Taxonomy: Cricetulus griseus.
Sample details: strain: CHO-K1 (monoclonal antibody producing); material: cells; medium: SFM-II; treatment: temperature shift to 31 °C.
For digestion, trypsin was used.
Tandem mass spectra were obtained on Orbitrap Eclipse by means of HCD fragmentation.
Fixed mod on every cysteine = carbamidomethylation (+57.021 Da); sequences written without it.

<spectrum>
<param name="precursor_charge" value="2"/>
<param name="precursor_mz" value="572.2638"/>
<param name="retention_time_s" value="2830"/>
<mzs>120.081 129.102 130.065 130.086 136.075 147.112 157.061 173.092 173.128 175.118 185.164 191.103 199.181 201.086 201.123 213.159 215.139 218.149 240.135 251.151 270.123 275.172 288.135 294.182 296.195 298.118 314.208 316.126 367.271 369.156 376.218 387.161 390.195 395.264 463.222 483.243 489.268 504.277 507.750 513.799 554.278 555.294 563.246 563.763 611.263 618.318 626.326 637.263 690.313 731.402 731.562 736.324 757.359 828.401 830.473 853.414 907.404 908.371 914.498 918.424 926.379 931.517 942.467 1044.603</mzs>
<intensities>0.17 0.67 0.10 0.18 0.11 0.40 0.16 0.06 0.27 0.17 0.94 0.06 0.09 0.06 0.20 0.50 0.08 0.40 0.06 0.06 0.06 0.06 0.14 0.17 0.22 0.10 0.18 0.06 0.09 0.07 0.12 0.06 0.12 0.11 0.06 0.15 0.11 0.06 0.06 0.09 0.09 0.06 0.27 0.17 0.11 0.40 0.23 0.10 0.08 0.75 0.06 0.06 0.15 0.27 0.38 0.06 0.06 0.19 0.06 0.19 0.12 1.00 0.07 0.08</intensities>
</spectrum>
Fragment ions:
y1 147.112
y2 218.149
y4 390.195
y5 489.268
y6 626.326
y7 757.359
y8 828.401
y9(2+) 507.750
b2 316.126
b3 387.161
b8 926.379
y1-18 129.102
y1-17 130.086
y2-17 201.123
b2-18 298.118
b3-18 369.156
b5-18 637.263
b6-18 736.324
b8-18 908.371
a2 288.135
parent-17(2+) 563.763
Putative peptide: EWAMHVGDAK
Estimated probability: 0.99
Modifications: none
Formula: C50H74N14O15S
Theoretical neutral mass: 1142.5179 Da
Error: -4.2 ppm
Explained intensity: 33%
Cleavages seen: 8 of 9
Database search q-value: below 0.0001
Order taken from the database: G7-D8
Probably mixed in: VLTVINQTQK (2+, m/z 572.34): b2 213.159, y2 275.172, b3 314.208, y3 376.218, y4 504.277, y5 618.318, y6 731.402, y7 830.473, y8 931.517, y9 1044.603